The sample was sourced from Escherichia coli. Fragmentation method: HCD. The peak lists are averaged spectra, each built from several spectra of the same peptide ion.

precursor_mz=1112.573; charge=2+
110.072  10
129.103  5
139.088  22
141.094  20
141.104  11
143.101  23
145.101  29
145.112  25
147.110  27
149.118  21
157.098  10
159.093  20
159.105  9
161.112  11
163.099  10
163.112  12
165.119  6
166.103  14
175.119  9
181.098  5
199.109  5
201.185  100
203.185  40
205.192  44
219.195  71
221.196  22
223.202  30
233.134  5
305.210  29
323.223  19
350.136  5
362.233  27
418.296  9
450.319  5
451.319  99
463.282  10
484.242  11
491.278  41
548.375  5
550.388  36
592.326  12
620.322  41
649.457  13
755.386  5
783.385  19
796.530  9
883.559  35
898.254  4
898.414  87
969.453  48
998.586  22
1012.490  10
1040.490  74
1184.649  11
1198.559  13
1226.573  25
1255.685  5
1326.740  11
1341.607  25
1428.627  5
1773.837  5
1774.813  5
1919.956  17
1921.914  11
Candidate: (+304.21)-GEEYDAAWN(+0.98)SFVVK(+304.21)
Match confidence: 0.99
Other possibilities: none close
Modified residues: an iTRAQ 8-plex tag on the N-terminus, deamidation on N9 and an iTRAQ 8-plex tag on K14
Formula: C88[13C]14H150N22[15N]2O31
Theoretical neutral mass: 2223.1309 Da
Share of listed intensity explained: 51%
Cleavages seen: 13 of 13
Protein match: Thiol:disulfide interchange protein DsbA (dsbA, P0AEG4)
Position in protein: 138-151
Order not fixed by the main ion series: none
Fragment matches:
- immonium W, 159.093
- tag ion, 305.210
- int YDA, 350.136
- b1, 362.233
- y1, 451.319
- a2, 463.282
- b2, 491.278
- y2, 550.388
- a3, 592.326
- b3, 620.322
- y3, 649.457
- a4, 755.386
- b4, 783.385
- y4, 796.530
- y5, 883.559
- b5, 898.414
- b6, 969.453
- y6, 998.586
- a7, 1012.490
- b7, 1040.490
- a8, 1198.559
- b8, 1226.573
- y9, 1326.740
- b9, 1341.607
- b10, 1428.627
- b13, 1773.837
- b13+i, 1774.813